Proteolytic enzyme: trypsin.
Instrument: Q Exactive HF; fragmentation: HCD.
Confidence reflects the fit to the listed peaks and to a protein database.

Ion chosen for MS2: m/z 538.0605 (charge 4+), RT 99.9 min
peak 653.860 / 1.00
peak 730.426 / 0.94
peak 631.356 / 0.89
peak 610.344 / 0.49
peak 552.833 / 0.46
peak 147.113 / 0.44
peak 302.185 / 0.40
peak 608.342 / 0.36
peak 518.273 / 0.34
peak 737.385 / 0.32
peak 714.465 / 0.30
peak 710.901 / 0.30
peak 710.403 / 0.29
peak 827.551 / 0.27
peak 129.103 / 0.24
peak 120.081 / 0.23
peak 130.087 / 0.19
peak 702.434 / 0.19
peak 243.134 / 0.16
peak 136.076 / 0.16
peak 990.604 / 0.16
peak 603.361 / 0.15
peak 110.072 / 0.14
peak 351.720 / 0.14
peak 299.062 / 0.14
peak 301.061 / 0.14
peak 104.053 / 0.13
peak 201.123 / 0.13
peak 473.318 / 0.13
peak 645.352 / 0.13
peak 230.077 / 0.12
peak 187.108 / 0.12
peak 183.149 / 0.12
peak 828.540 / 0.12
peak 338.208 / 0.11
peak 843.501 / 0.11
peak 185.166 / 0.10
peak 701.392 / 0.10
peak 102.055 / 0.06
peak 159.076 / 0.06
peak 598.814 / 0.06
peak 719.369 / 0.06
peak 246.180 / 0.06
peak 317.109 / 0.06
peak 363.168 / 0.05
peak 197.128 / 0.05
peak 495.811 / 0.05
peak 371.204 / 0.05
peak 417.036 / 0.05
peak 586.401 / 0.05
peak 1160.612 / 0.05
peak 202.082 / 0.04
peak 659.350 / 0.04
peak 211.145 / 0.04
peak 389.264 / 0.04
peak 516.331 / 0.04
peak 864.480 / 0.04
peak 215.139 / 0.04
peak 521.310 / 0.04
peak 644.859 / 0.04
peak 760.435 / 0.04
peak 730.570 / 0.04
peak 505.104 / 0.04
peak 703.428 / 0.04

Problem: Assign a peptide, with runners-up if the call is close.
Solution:
- DVRFIVLSN[+0.9840]NYLQIRGIK: 90%
- DVRFIVLSNN[+0.9840]YLQIRGIK: 5%

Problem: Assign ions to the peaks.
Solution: immonium F (120.081); y1-H2O (129.103); y1-NH3 (130.087); immonium Y (136.076); y1 (147.113); a2 (187.108); int LS (201.123); int N[+0.9840]N-CO (202.082); int N[+0.9840]N (230.077); int SN[+0.9840]N (317.109); b3 (371.204); y4 (473.318); y8++ (495.811); int VRFI (516.331); b4 (518.273); y9++ (552.833); y5 (586.401); a5 (603.361); y10++ (610.344); b5 (631.356); y11-H2O++ (644.859); y11-NH3++ (645.352); y11++ (653.860); y12-H2O++ (701.392); a6 (702.434); y12++ (710.403); y12++ iso1 (710.901); y6 (714.465); b6 (730.426); y7 (827.551); b7 (843.501); y8 (990.604)

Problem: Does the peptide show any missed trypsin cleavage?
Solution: 2 (after R3 and R15).

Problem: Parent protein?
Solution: Neural cell adhesion molecule 1 (Ncam1, P13595), residues 163 to 180.

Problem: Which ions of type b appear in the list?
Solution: b3, b4, b5, b6 and b7.

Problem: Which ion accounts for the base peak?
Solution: The peak at m/z 653.860 belongs to y11++, i.e. the last 11 residues (SNNYLQIRGIK), charge 2+.